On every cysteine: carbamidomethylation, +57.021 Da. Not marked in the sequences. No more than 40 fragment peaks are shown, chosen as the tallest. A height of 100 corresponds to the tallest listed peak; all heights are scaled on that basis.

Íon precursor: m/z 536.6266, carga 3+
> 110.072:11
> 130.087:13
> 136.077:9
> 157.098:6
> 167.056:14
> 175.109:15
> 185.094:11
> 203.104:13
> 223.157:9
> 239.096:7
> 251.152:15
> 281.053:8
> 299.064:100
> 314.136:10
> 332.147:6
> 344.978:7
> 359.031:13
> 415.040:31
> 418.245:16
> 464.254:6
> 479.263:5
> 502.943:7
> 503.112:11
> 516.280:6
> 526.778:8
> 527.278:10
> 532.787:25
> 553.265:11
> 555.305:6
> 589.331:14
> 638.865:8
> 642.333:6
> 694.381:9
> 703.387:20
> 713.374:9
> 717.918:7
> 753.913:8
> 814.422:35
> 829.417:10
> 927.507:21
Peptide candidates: {"TTEVLHITASHSVGR": "almost certain"}
Modified residues: none
Molecular formula: C68H114N22O23
Mass error: +9.5 ppm
Explained intensity: 52%
Backbone bonds with an ion: 11 of 14
Ions assigned: {"418.245": "y4", "555.305": "y5", "642.333": "y6", "713.374": "y7", "814.422": "y8", "927.507": "y9", "464.254": "y9 2+", "532.787": "y10 2+", "589.331": "y11 2+", "638.865": "y12 2+", "703.387": "y13 2+", "753.913": "y14 2+", "502.943": "y14 3+", "203.104": "b2", "332.147": "b3", "694.381": "y13-H2O 2+", "185.094": "b2-H2O", "314.136": "b3-H2O", "175.109": "a2", "157.098": "internal-VG", "223.157": "internal-LH-CO", "251.152": "internal-LH", "479.263": "internal-EVLH", "110.072": "immonium H"}

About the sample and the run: The sample was sourced from Homo sapiens. The protein sample was treated with trypsin for digestion. Fragmented by HCD.